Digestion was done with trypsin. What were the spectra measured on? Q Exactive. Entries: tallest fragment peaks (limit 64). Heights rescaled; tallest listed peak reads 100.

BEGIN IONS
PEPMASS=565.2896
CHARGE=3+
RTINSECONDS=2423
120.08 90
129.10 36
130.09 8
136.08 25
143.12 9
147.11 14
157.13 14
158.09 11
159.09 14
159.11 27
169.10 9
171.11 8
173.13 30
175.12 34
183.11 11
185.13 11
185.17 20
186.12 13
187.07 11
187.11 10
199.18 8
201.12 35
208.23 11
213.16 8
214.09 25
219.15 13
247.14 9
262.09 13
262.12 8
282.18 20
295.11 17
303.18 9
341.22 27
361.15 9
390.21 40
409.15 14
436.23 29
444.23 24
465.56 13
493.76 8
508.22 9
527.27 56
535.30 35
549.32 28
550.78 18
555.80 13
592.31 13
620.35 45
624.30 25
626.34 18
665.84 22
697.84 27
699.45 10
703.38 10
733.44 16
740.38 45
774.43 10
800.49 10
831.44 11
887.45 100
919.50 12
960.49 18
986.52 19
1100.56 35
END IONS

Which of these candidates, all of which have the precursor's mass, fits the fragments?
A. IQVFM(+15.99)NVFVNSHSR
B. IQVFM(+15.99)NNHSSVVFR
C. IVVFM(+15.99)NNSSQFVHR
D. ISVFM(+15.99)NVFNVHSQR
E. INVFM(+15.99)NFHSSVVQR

D, i.e. ISVFM(+15.99)NVFNVHSQR. The b and y ions that match come to 2 for A, 3 for B, 2 for C, 15 for D and 2 for E.

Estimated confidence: almost certain
Assigned peaks: [(887.45, "y7"), (120.08, "imm(F)"), (527.27, "y4"), (740.38, "y6"), (390.21, "y3"), (1100.56, "y9"), (201.12, "b2"), (175.12, "y1"), (173.13, "a2"), (697.84, "y11++"), (159.11, "int. SV-CO"), (624.30, "y10++"), (444.23, "y7++"), (665.84, "y11-CH4SO++"), (282.18, "b3-H2O"), (986.52, "y8"), (626.34, "y5"), (550.78, "y9++"), (295.11, "int. FM(+15.99)"), (409.15, "int. FM(+15.99)N"), (465.56, "y11+++"), (592.31, "y10-CH4SO++"), (262.09, "int. M(+15.99)N"), (219.15, "int. VF-CO"), (183.11, "b2-H2O"), (158.09, "y1-NH3"), (187.11, "int. SV"), (303.18, "y2"), (508.22, "int. VFM(+15.99)N"), (361.15, "int. M(+15.99)NV"), (169.10, "int. SV-H2O"), (247.14, "int. VF"), (262.12, "int. FN"), (493.76, "y8++")]
Probably mixed in: VHAQVPAAGELAIFNR (3+), giving b4 436.23, b5 535.30, y4 549.32, y5 620.35, y6 733.44, b8 774.43, b9 831.44, y8 919.50, b10 960.49